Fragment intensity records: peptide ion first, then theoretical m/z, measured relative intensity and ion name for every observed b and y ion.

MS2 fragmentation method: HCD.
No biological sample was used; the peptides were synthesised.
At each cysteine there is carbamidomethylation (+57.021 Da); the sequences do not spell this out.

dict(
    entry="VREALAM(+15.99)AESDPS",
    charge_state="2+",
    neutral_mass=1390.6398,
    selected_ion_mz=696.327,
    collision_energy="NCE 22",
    mz=[203.1026,256.1768,318.1296,394.2102,405.1616,429.7287,456.2565,494.2500,534.2042,537.7661,569.3406,595.2795,605.2413,640.3777,643.8059,752.2767,787.4131,823.3138,858.4502,987.4928,1074.5248,1189.5518],
    i=[1.000,0.010,0.100,0.010,0.040,0.020,0.020,0.070,0.020,0.020,0.070,0.180,0.040,0.050,0.060,0.020,0.070,0.020,0.040,0.070,0.060,0.450],
    ann=["y2","b2","y3","b7^2","y4","b8^2","b4","b9^2","y5","b10^2","b5","b11^2","y6","b6","b12^2","y7","b7","y8","b8","b9","b10","b11"]
)

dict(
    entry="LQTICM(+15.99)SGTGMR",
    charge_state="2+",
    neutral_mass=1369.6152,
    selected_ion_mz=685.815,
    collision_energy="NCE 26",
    mz=[175.1190,242.1499,343.1976,363.1809,458.1777,521.2501,565.2436,608.2820,629.2729,755.3174,915.3481,1028.4321,1065.4703,1129.4799],
    i=[0.100,0.690,0.230,0.090,0.150,0.080,0.150,0.140,0.150,0.140,0.630,0.440,0.150,1.000],
    ann=["y1","b2","b3","y3","y8^2","y5","y10^2","y6","y11^2","y7","y8","y9","b10","y10"]
)

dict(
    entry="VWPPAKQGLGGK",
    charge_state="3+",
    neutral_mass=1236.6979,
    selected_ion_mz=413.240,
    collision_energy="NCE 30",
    mz=[147.1128,204.1343,261.1557,286.1550,344.2110,374.2398,379.7296,428.2560,431.2613,476.7823,559.3198,687.4148,758.4519,855.5047],
    i=[0.040,0.040,0.080,0.150,0.020,0.010,0.040,0.660,0.070,1.000,0.050,0.090,0.120,0.310],
    ann=["y1","y2","y3","b2","y7^2","y4","y8^2","y9^2","y5","y10^2","y6","y7","y8","y9"]
)